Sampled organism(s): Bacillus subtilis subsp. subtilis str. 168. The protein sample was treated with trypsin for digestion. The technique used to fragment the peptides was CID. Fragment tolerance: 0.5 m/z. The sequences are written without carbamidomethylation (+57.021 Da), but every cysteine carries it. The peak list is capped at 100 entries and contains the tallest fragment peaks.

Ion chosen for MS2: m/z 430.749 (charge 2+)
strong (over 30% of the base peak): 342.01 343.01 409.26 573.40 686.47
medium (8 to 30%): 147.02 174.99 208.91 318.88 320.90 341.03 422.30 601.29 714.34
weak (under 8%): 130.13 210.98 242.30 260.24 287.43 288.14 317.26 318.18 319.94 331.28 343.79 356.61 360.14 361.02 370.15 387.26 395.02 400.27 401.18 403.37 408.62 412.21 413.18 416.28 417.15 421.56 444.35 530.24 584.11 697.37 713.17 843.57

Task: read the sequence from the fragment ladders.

Precursor record: m/z 430.749 | charge 2+ | neutral mass 859.483 Da.

Starting from water plus a proton (19.018), the y series reads from the C-terminus:
y? 331.28: +312.26 = a mass that would fit R + R
y? 444.35: +113.07 = L/I
y? 573.40: +129.05 = E
y? 686.47: +113.07 = L/I
Step from the final y ion to the whole peptide (MH+): 174.02 = a mass that would fit S + S

b ions read from the N-terminal end; the starting point is a proton (1.007):
b? 174.99: +173.98 = a mass that would fit S + S
b? 288.14: +113.15 = L/I
b? 417.15: +129.01 = E
b? 530.24: +113.09 = L/I
b? 601.29: +71.05 = A
b? 714.34: +113.05 = L/I
From the final b ion to the whole peptide (MH+ minus water): 128.14 = K/Q

From these steps alone: <gap 173.98>LELAL(K/Q). Leu and Ile weigh the same, so both are written L.

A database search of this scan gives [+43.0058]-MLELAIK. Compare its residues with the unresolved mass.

173.98 Da is [+43.0058]-M, whose residues add up to 174.046.
Calculated mass 859.484 Da; observed 859.483 Da.

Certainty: 90%
What each peak is: 331.28 (y3) | 444.35 (y4) | 573.40 (y5) | 686.47 (y6) | 174.99 (b1) | 288.14 (b2) | 417.15 (b3) | 530.24 (b4) | 601.29 (b5) | 714.34 (b6) | 147.02 (a1 or y1)